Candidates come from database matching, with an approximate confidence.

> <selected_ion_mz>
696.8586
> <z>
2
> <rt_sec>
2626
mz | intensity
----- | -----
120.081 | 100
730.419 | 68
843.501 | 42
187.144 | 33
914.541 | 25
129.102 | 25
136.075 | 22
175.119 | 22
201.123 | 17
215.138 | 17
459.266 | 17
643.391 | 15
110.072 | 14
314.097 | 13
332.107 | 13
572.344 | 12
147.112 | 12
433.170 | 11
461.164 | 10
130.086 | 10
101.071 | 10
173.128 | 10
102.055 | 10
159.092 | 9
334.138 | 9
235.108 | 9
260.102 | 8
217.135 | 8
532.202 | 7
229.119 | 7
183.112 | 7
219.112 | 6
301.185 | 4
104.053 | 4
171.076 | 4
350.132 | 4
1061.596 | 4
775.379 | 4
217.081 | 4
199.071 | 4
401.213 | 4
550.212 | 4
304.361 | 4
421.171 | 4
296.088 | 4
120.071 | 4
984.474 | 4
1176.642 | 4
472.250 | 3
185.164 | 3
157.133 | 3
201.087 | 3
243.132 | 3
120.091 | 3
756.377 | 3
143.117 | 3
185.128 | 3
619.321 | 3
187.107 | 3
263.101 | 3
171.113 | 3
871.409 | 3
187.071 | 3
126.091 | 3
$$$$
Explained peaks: 175.119: y1 | 459.266: y4 | 572.344: y5 | 643.391: y6 | 730.419: y7 | 843.501: y8 | 914.541: y9 | 1061.596: y10 | 1176.642: y11 | 217.081: b2 | 332.107: b3 | 550.212: b5 | 199.071: b2-18 | 314.097: b3-18 | 461.164: b4-18 | 532.202: b5-18 | 102.055: a1 | 143.117: internal LG-28 | 157.133: internal AI-28 | 171.113: internal LG | 173.128: internal IS-28 | 183.112: internal IS-18 | 185.128: internal AI | 201.123: internal IS | 219.112: internal FA | 235.108: internal DF-28 | 263.101: internal DF | 334.138: internal DFA | 350.132: internal SDF | 421.171: internal SDFA | 120.081: imm. F
Proposed peptide: ESDFAISALGNLR
Probability correct: 0.99
Modified residues: none; Calculated mass: 1391.7045 Da; Precursor mass error: -1.3 ppm; Share of listed intensity explained: 64%; Backbone bonds with an ion: 9 of 12; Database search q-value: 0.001; Neutral mass: 1391.703 Da

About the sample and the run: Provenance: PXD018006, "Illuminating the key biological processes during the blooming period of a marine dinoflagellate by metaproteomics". Organism of origin: Prorocentrum donghaiense. The sample: material: cells (field phytoplankton); setting: coastal sea, dinoflagellate bloom area; extract: tryptic peptides, high-pH reversed-phase fraction. Proteolysis: trypsin. The spectra come from Q Exactive HF, and fragmentation was by HCD.